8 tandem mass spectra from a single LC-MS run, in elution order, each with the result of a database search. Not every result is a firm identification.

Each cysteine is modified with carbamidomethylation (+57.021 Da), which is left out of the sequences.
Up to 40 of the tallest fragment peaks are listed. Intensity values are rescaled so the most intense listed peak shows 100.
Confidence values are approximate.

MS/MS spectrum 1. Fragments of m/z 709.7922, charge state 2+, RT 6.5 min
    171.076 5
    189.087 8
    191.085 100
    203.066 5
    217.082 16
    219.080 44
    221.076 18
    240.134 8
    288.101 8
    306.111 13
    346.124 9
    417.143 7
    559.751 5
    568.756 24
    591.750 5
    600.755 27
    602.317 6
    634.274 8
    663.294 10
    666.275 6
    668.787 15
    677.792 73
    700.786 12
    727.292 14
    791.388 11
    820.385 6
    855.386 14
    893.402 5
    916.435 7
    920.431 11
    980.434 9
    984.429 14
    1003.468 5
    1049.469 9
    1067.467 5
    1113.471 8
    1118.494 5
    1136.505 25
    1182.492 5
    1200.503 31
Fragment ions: {"191.085": "a2", "677.792": "parent-CH4SO^2+", "219.080": "b2", "1200.503": "y11", "600.755": "y11^2+", "1136.505": "y11-CH4SO", "568.756": "y11-CH4SO^2+", "221.076": "y2", "217.082": "internal SE", "855.386": "y8", "727.292": "y7", "984.429": "y9", "306.111": "b3", "700.786": "parent-H2O^2+", "791.388": "y8-CH4SO", "920.431": "y9-CH4SO", "663.294": "y7-CH4SO", "346.124": "internal SEE", "1049.469": "y10-CH4SO", "288.101": "b3-H2O", "1113.471": "y10", "634.274": "y12-CH4SO^2+", "189.087": "internal SE-CO", "417.143": "b4-H2O", "666.275": "y12^2+", "820.385": "b7", "1182.492": "y11-H2O", "591.750": "y11-H2O^2+", "203.066": "y2-H2O"}
Rank 1: SMSEEKKSM(+15.99)GSSD, 99%
Chemical formula: C53H91N15O26S2; Order not fixed by the main ion series: S8-S11, S12-D13

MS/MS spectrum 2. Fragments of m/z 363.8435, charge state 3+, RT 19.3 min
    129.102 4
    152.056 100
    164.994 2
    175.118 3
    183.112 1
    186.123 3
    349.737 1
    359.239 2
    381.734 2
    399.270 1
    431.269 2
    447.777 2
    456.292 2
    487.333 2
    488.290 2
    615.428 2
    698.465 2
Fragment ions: {"175.118": "y1", "399.270": "y3-NH3"}
Rank 1: DENADEIKR, 60%

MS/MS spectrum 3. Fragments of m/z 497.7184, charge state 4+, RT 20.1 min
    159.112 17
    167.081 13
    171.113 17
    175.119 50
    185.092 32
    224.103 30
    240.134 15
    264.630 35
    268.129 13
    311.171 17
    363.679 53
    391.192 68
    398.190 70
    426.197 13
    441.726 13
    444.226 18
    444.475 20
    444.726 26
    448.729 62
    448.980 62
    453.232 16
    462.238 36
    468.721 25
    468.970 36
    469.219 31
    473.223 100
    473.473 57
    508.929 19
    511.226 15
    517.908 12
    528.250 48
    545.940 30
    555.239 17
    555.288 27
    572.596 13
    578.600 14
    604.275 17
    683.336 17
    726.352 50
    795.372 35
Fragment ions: {"473.223": "parent-H3PO4^4+", "398.190": "y7-H3PO4^2+", "391.192": "y3", "473.473": "parent-H3PO4^4+ isotope", "363.679": "y6^2+", "726.352": "y6", "175.119": "y1", "528.250": "y4", "462.238": "y8-H3PO4^2+", "264.630": "y4^2+", "795.372": "y7-H3PO4", "555.288": "y10-H3PO4^2+", "604.275": "y10^2+", "683.336": "b7-H3PO4", "555.239": "b6-H3PO4", "511.226": "y8^2+", "426.197": "b5-H3PO4", "167.081": "b2-H3PO4", "268.129": "b3-H3PO4", "517.908": "y13^3+"}
Rank 1: S(+79.97)PTASEKSVKS(+79.97)PTHSER, 75%; SPTAS(+79.97)EKSVKS(+79.97)PTHSER, 15%; SPT(+79.97)ASEKSVKS(+79.97)PTHSER, 10%
Too few site-determining ions to place the modification firmly.

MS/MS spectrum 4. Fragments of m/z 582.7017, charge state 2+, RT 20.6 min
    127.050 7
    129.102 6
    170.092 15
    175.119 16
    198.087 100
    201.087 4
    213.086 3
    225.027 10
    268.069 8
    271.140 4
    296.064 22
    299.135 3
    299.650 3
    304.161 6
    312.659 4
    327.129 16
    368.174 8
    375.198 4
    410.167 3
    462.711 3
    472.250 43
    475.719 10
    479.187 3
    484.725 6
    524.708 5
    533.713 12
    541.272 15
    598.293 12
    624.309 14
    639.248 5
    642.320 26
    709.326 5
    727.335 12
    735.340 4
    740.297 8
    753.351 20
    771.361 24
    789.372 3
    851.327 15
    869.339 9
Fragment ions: {"198.087": "b3-H3PO4", "472.250": "y4", "642.320": "y6-H3PO4", "771.361": "y7-H3PO4", "296.064": "b3", "175.119": "y1", "327.129": "b4-H3PO4", "541.272": "y5-H3PO4", "851.327": "y7-H2O", "533.713": "parent-H3PO4^2+", "225.027": "b2", "869.339": "y7", "740.297": "y6", "268.069": "a3", "127.050": "b2-H3PO4", "304.161": "y2", "639.248": "y5", "271.140": "y5-H3PO4^2+", "375.198": "y3", "201.087": "internal AE"}
Rank 1: S(+79.97)GAETS(+79.97)PAER, 99%
Chemical formula: C39H67N13O24P2; Order not fixed by the main ion series: S1-G2

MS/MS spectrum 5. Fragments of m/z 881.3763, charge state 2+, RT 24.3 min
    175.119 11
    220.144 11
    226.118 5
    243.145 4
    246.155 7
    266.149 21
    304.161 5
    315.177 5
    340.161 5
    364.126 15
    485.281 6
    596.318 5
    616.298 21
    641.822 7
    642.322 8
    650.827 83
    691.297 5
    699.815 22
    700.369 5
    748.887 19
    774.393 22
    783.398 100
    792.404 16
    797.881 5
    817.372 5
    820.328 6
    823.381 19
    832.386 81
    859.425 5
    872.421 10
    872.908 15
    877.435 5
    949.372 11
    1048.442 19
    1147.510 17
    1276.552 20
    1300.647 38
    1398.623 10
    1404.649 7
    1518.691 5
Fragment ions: {"650.827": "y12-H3PO4^2+", "832.386": "parent-H3PO4^2+", "1300.647": "y12-H3PO4", "699.815": "y12^2+", "266.149": "b3-H3PO4", "748.887": "y14-H3PO4^2+", "364.126": "b3", "175.119": "y1", "1398.623": "y12", "246.155": "y2", "797.881": "y14^2+", "315.177": "y3-H3PO4", "859.425": "y8-H3PO4", "691.297": "y12-NH3^2+"}
Rank 1: S(+79.97)PVPSEKAESEKS(+79.97)AR, 75%; S(+79.97)PVPS(+79.97)EKAESEKSAR, 15%; S(+79.97)PVPSEKAES(+79.97)EKSAR, 10%
Too few site-determining ions to place the modification firmly.

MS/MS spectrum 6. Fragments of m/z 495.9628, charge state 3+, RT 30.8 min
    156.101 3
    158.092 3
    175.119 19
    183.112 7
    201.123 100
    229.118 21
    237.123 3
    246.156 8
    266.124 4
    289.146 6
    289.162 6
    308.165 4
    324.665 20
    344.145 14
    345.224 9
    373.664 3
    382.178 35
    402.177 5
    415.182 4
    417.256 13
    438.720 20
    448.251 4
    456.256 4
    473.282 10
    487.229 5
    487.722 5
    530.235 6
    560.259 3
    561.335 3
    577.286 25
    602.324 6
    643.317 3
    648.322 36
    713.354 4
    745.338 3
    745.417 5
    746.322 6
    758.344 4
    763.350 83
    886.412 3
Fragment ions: {"201.123": "b2", "175.119": "y1", "183.112": "b2-H2O", "745.417": "y7", "448.251": "y4", "158.092": "y1-NH3", "561.335": "y5"}
Rank 1: LSKIGKNPSIVSSR, 90%
Chemical formula: C64H116N20O20; Order not fixed by the main ion series: L1-S2, K3-N7, P8-S9, V11-S13

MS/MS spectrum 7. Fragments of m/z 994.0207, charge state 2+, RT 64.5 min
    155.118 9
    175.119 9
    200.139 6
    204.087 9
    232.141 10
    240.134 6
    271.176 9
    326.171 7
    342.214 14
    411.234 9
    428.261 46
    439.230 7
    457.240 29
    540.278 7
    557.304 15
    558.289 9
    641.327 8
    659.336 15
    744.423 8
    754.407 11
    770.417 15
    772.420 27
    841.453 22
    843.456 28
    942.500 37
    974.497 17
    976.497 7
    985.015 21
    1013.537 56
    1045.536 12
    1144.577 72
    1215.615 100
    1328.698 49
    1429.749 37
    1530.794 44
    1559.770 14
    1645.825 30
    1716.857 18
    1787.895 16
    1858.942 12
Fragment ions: {"1215.615": "y12", "1144.577": "y11", "1013.537": "y10", "1328.698": "y13", "428.261": "y4", "1530.794": "y15", "1429.749": "y14", "942.500": "y9", "1645.825": "y16", "457.240": "b5", "843.456": "b9", "772.420": "b8", "841.453": "y8", "985.015": "parent-H2O^2+", "1716.857": "y17", "974.497": "b10", "1787.895": "y18", "557.304": "y5", "770.417": "y7", "659.336": "b7", "342.214": "b4", "1559.770": "b16", "1045.536": "b11", "1858.942": "y19", "754.407": "b8-H2O", "232.141": "y2", "175.119": "y1", "271.176": "b3", "558.289": "b6", "411.234": "y4-NH3", "641.327": "b7-H2O", "744.423": "a8", "540.278": "b6-H2O", "326.171": "internal VEP", "439.230": "b5-H2O", "200.139": "b2"}
Rank 1: KAAADTTLAMATANVEPVGR, 99%
Chemical formula: C83H143N25O29S; Order not fixed by the main ion series: N14-V15, P17-V18

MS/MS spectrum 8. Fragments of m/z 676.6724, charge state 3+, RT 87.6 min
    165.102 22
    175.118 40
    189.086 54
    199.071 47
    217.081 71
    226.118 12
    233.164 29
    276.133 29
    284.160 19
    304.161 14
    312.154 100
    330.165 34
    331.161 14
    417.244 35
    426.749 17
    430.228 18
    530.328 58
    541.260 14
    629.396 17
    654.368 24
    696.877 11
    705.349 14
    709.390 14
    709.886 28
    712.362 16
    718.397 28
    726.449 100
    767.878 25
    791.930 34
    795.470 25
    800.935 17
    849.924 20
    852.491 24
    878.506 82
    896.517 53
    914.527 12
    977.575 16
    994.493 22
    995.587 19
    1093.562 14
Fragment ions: {"312.154": "b3-H2O", "726.449": "y6", "217.081": "b2", "530.328": "y4", "189.086": "a2", "896.517": "y8-H3PO4", "199.071": "b2-H2O", "175.118": "y1", "417.244": "y3", "330.165": "b3", "276.133": "internal FQ", "767.878": "y13-NH3^2+", "795.470": "y7-H3PO4", "994.493": "y8", "849.924": "y14^2+", "995.587": "y9-H3PO4", "430.228": "internal SDKV", "800.935": "y14-H3PO4^2+", "629.396": "y5", "712.362": "y12^2+", "1093.562": "y9", "304.161": "y2", "331.161": "internal SDK"}
Rank 1: DTLFQSDKVTS(+79.97)PVLLER, 98%
Chemical formula: C86H143N22O32P; Order not fixed by the main ion series: D1-T2, F4-Q5, S6-K8, T10-S11

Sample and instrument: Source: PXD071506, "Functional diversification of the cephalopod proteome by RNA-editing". Species in the dataset: Homo sapiens and Doryteuthis pealeii. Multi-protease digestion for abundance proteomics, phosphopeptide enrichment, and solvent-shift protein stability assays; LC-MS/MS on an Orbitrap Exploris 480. Enzyme: trypsin. Instrument and fragmentation method: Orbitrap Exploris 480, HCD.